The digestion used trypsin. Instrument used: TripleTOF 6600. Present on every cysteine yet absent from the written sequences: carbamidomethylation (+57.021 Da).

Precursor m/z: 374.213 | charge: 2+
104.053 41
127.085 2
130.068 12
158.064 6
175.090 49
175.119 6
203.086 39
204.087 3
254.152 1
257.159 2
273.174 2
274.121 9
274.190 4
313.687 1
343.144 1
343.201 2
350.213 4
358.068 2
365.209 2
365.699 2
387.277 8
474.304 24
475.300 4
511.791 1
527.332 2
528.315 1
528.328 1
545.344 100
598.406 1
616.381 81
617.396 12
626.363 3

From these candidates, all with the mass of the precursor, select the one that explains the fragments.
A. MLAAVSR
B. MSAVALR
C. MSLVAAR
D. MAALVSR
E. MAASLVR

E
Matched b and y ions: 2 for A, 2 for B, 2 for C, 7 for D and 9 for E.

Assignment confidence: secure
Peaks accounted for: imm M at 104.053; a_2 at 175.090; y_1 at 175.119; b_2 at 203.086; b_2 13C at 204.087; y_2-NH3 at 257.159; y_5++ at 273.174; b_3 at 274.121; y_2 at 274.190; b_4-H2O at 343.144; int(AASL) at 343.201; parent-H2O++ at 365.209; parent-NH3++ at 365.699; y_3 at 387.277; y_4 at 474.304; y_4 13C at 475.300; y_5-H2O at 527.332; y_5-NH3 at 528.315; y_5-H2O 13C at 528.328; y_5 at 545.344; y_6 at 616.381